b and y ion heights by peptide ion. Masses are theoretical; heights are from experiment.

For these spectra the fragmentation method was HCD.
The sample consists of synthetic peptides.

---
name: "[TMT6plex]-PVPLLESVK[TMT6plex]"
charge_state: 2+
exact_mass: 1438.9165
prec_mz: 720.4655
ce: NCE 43
mzs: [327.223, 376.276, 426.291, 475.344, 523.344, 562.376, 636.428, 691.419, 749.512, 804.503, 878.555, 917.587, 965.587, 1014.640, 1113.708]
intensities: [21.00, 66.02, 100.00, 20.00, 6.00, 37.01, 24.00, 18.99, 9.00, 15.00, 8.00, 4.00, 4.00, 24.00, 1.00]
ann: ["b1", "y1", "b2", "y2", "b3", "y3", "b4", "y4", "b5", "y5", "b6", "y6", "b7", "y7", "y8"]

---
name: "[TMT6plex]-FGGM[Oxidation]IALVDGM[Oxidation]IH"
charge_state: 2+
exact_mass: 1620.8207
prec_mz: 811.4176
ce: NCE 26
mzs: [156.077, 269.161, 377.239, 473.218, 588.245, 687.313, 751.401, 822.438, 935.522, 1034.591, 1149.618, 1353.674, 1466.758]
intensities: [100.00, 29.42, 5.88, 35.30, 17.65, 5.88, 11.77, 11.77, 17.65, 17.65, 17.65, 11.77, 17.65]
ann: ["y1", "y2", "b1", "y4", "y5", "y6", "b5", "b6", "b7", "b8", "b9", "b11", "b12"]

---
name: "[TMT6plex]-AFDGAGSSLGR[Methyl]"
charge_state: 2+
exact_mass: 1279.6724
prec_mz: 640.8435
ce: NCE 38
mzs: [189.135, 246.156, 301.207, 359.240, 446.272, 448.276, 533.304, 563.303, 590.326, 620.324, 661.363, 691.361, 718.384, 748.383, 833.411, 835.415, 922.447, 980.480, 1035.531, 1092.552]
intensities: [45.00, 5.00, 50.98, 5.00, 4.00, 16.00, 3.00, 79.00, 9.00, 17.00, 4.00, 13.00, 100.00, 15.00, 15.00, 13.00, 18.99, 18.99, 7.00, 8.00]
ann: ["y1", "y2", "b1", "y3", "y4", "b2", "y5", "b3", "y6", "b4", "y7", "b5", "y8", "b6", "y9", "b7", "b8", "y10", "b9", "b10"]

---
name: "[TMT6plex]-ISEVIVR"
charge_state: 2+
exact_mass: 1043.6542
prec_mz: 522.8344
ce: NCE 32
mzs: [175.119, 274.187, 343.254, 387.271, 430.286, 486.340, 559.329, 615.382, 658.397, 702.414, 771.481, 870.550]
intensities: [100.00, 5.00, 26.00, 3.00, 5.00, 29.00, 39.99, 4.00, 77.98, 46.00, 100.00, 52.00]
ann: ["y1", "y2", "b1", "y3", "b2", "y4", "b3", "y5", "b4", "y6", "b5", "b6"]

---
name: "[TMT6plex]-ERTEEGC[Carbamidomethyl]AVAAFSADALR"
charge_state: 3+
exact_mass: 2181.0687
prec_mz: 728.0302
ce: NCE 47
mzs: [175.119, 258.161, 288.203, 308.684, 359.240, 373.206, 437.727, 466.238, 474.267, 515.314, 545.304, 546.253, 581.772, 631.306, 632.336, 666.824, 702.343, 745.404, 779.405, 850.442, 874.447, 921.479, 931.468, 1020.547, 1091.499, 1162.536, 1261.604]
intensities: [100.00, 10.00, 8.00, 4.00, 77.98, 15.00, 16.00, 18.99, 7.00, 5.00, 7.00, 54.00, 38.99, 22.00, 20.00, 15.00, 5.00, 4.00, 10.00, 10.00, 4.00, 13.00, 6.00, 3.00, 5.00, 5.00, 1.00]
ann: ["y1", "b2^2", "y2", "b3^2", "y3", "b4^2", "b5^2", "b6^2", "y4", "b2", "y5", "b7^2", "b8^2", "b9^2", "y6", "b10^2", "b11^2", "b4", "y7", "y8", "b5", "y9", "b6", "y10", "b7", "b8", "b9"]

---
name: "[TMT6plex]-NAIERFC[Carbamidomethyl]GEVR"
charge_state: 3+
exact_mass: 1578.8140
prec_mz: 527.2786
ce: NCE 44
mzs: [175.119, 274.187, 344.213, 403.230, 407.243, 415.250, 460.251, 462.229, 480.777, 526.751, 528.334, 560.792, 583.293, 589.303, 618.811, 620.282, 653.824, 657.377, 703.358, 767.350]
intensities: [91.99, 100.00, 39.99, 3.00, 15.00, 91.99, 21.00, 11.00, 2.00, 2.00, 40.99, 6.00, 2.00, 15.00, 5.00, 30.00, 33.01, 20.00, 5.00, 26.00]
ann: ["y1", "y2", "b1", "y3", "b5^2", "b2", "y4", "y7^2", "b6^2", "y8^2", "b3", "b7^2", "y9^2", "b8^2", "y10^2", "y5", "b9^2", "b4", "b10^2", "y6"]

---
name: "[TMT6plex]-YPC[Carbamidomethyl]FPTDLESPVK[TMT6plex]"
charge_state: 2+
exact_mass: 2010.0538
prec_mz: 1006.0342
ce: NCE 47
mzs: [376.276, 393.234, 475.344, 490.286, 559.319, 572.397, 650.317, 659.429, 788.472, 797.385, 901.556, 1016.583, 1110.513, 1214.683]
intensities: [95.02, 100.00, 13.00, 8.00, 8.00, 49.00, 22.00, 24.00, 6.00, 8.00, 4.00, 1.00, 4.00, 1.00]
ann: ["y1", "b1", "y2", "b2", "y8^2", "y3", "b3", "y4", "y5", "b4", "y6", "y7", "b7", "y9"]

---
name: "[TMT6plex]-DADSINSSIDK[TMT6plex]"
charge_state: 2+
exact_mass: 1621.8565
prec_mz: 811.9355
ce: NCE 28
mzs: [345.197, 376.276, 416.234, 491.303, 531.261, 604.387, 618.293, 691.419, 731.377, 778.451, 845.420, 892.494, 932.452, 1005.578, 1019.484, 1092.610, 1132.568, 1207.637, 1247.595, 1278.674]
intensities: [23.00, 100.00, 11.00, 16.00, 74.02, 7.00, 13.00, 11.00, 15.00, 12.00, 11.00, 18.99, 8.00, 5.00, 7.00, 37.99, 6.00, 8.00, 40.99, 11.00]
ann: ["b1", "y1", "b2", "y2", "b3", "y3", "b4", "y4", "b5", "y5", "b6", "y6", "b7", "y7", "b8", "y8", "b9", "y9", "b10", "y10"]

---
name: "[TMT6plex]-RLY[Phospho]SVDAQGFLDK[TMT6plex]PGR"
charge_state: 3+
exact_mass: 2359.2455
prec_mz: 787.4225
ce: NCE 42
mzs: [175.119, 193.639, 232.140, 329.193, 343.729, 371.696, 386.271, 415.212, 457.785, 464.746, 499.355, 522.260, 557.778, 559.830, 621.808, 623.859, 650.318, 659.377, 686.451, 742.385, 801.478, 829.417, 914.562, 928.485, 1043.512, 1114.550, 1118.652, 1242.608, 1299.630, 1317.748, 1432.775, 1446.698, 1674.809]
intensities: [29.00, 1.00, 2.00, 39.99, 100.00, 6.00, 20.00, 6.00, 3.00, 5.00, 3.00, 54.00, 8.00, 5.00, 8.00, 3.00, 6.00, 22.00, 30.00, 2.00, 8.00, 4.00, 6.00, 3.00, 26.00, 4.00, 10.00, 3.00, 2.00, 4.00, 2.00, 2.00, 3.00]
ann: ["y1", "b1^2", "y2", "y3", "y4^2", "b3^2", "b1", "b4^2", "y6^2", "b5^2", "b2", "b6^2", "b7^2", "y8^2", "b8^2", "y9^2", "b9^2", "y10^2", "y4", "b3", "y5", "b4", "y6", "b5", "b6", "b7", "y8", "b8", "b9", "y10", "y11", "b10", "b12"]

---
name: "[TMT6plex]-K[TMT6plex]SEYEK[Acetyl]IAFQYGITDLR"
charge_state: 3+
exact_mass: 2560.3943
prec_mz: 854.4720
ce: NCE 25
mzs: [175.119, 288.203, 402.255, 504.278, 548.308, 633.361, 674.383, 689.903, 725.421, 798.956, 837.446, 862.985, 944.516, 965.505, 973.027, 1029.569, 1112.573, 1137.607, 1183.611, 1296.695]
intensities: [6.00, 66.02, 12.00, 10.00, 16.00, 96.00, 18.99, 93.99, 100.00, 34.01, 35.01, 41.99, 18.01, 16.00, 17.00, 12.00, 35.01, 40.99, 42.99, 14.00]
ann: ["y1", "y2", "b3^2", "y4", "b5^2", "b6^2", "y6", "b7^2", "b8^2", "b9^2", "y7", "b10^2", "b11^2", "y8", "b12^2", "b13^2", "y9", "b15^2", "y10", "y11"]

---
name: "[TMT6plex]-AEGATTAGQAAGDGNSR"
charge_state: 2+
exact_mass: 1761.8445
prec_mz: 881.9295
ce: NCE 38
mzs: [175.119, 262.151, 301.207, 376.194, 430.250, 433.215, 487.271, 548.242, 552.755, 558.308, 605.264, 659.356, 676.301, 747.338, 760.404, 831.441, 875.397, 888.462, 932.418, 1003.455, 1016.521, 1087.558, 1104.503, 1158.595, 1205.551, 1276.588, 1330.644, 1333.609, 1462.652, 1588.740]
intensities: [10.00, 4.00, 21.00, 1.00, 26.00, 100.00, 12.00, 2.00, 1.00, 15.00, 6.00, 11.00, 6.00, 6.00, 10.00, 12.00, 3.00, 9.00, 12.00, 8.00, 12.00, 9.00, 6.00, 4.00, 5.00, 3.00, 10.00, 10.00, 3.00, 2.00]
ann: ["y1", "y2", "b1", "y3", "b2", "y4", "b3", "y5", "y12^2", "b4", "y6", "b5", "y7", "y8", "b6", "b7", "y9", "b8", "y10", "y11", "b9", "b10", "y12", "b11", "y13", "y14", "b13", "y15", "y16", "b16"]

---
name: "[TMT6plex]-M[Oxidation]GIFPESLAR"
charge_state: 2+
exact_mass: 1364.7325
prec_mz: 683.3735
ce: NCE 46
mzs: [175.119, 246.156, 359.240, 377.206, 434.227, 446.272, 547.311, 575.315, 672.367, 694.380, 819.436, 920.475, 932.520, 989.541]
intensities: [100.00, 13.00, 9.00, 4.00, 7.00, 54.00, 12.00, 3.00, 28.00, 17.00, 13.00, 3.00, 6.00, 35.01]
ann: ["y1", "y2", "y3", "b1", "b2", "y4", "b3", "y5", "y6", "b4", "y7", "b6", "y8", "y9"]

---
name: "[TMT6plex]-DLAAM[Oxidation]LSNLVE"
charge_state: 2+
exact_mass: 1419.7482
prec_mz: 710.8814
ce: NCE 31
mzs: [148.060, 247.129, 458.281, 474.256, 529.318, 600.355, 747.391, 860.475, 947.507, 1061.550, 1174.634]
intensities: [14.29, 39.28, 7.14, 42.85, 14.29, 35.70, 100.00, 32.15, 17.85, 42.85, 17.85]
ann: ["y1", "y2", "b2", "y4", "b3", "b4", "b5", "b6", "b7", "b8", "b9"]